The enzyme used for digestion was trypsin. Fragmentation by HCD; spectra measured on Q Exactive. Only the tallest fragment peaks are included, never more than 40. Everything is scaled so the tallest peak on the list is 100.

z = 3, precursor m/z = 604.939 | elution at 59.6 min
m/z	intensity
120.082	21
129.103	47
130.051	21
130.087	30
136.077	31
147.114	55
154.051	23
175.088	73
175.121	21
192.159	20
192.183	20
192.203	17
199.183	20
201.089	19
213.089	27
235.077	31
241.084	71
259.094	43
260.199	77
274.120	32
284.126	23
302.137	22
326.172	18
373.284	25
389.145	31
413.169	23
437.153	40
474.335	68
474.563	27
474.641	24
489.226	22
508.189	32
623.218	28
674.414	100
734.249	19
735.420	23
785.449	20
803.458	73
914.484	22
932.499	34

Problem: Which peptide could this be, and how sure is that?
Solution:
1) SM[+15.9949]W[+15.9949]ADEEEEAETLLK: fairly confident, 90%

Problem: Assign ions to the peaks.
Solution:
y1-H2O: 129.103
y1-NH3: 130.087
y1: 147.114
internal-EA: 201.089
b2: 235.077
internal-EE-H2O: 241.084
internal-EE: 259.094
y2: 260.199
internal-W[+15.9949]A: 274.120
internal-AET-H2O: 284.126
internal-AET: 302.137
y3: 373.284
b3: 437.153
y4: 474.335
b4: 508.189
b5: 623.218
y6: 674.414
b6-H2O: 734.249
y7-H2O: 785.449
y7: 803.458
y8-H2O: 914.484
y8: 932.499

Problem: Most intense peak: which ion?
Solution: m/z 674.414 is y6: the last 6 residues (AETLLK), charge 1+.

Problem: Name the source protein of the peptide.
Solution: Structure-specific endonuclease subunit SLX4 (SLX4, Q8IY92), residues 821 to 835.

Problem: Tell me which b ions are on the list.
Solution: b2, b3, b4 and b5.

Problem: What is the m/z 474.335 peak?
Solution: m/z 474.335: y4, the last 4 residues (TLLK), charge 1+.